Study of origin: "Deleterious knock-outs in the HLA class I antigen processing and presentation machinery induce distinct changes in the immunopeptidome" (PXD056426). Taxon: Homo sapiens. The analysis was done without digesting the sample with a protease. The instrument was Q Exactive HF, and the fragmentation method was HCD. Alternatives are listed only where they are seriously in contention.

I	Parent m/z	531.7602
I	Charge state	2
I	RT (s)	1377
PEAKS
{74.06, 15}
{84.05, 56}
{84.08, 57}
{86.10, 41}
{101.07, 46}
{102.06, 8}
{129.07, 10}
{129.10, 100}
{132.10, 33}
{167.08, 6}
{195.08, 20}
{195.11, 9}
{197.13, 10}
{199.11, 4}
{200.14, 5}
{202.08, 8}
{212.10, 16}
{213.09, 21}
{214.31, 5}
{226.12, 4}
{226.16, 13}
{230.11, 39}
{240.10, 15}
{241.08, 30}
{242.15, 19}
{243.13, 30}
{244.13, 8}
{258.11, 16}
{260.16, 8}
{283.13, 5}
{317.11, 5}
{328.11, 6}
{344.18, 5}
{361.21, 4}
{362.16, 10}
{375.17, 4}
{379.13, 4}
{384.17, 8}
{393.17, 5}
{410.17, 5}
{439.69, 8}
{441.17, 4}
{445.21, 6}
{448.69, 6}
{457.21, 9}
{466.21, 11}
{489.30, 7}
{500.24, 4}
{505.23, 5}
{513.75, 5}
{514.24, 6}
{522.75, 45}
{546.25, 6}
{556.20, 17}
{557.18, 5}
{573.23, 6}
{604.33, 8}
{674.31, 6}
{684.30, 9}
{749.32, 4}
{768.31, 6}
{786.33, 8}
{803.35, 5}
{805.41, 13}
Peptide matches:
1. QESNDKTQL, 99%
Formula: C42H71N13O19; Mass error: +6.5 ppm; Explained intensity: 65%; Backbone bonds with an ion: 6 of 8; Protein match: Anaphase-promoting complex subunit 1 (ANAPC1, Q9H1A4); Residues: 458-466; Species: Homo sapiens; Neutral mass: 1061.506 Da; Residues whose order the peaks leave open: Q1-E2, S3-N4
Identified fragments:
74.06	imm T
84.05	imm E-H2O
84.08	imm K-NH3
86.10	imm L/I
101.07	a1
102.06	imm E
132.10	y1
202.08	internal SN
230.11	a2
240.10	b2-H2O
241.08	b2-NH3
242.15	y2-H2O
243.13	y2-NH3
244.13	internal DK
258.11	b2
260.16	y2
317.11	internal SND
328.11	b3-NH3
344.18	y3-NH3
361.21	y3
393.17	b7-H2O 2+
441.17	b4-H2O
445.21	internal SNDK
457.21	b8-H2O 2+
466.21	b8 2+
489.30	y4
522.75	precursor-H2O 2+
556.20	b5-H2O
557.18	b5-NH3
604.33	y5
684.30	b6-H2O
786.33	b7-NH3
803.35	b7
805.41	y7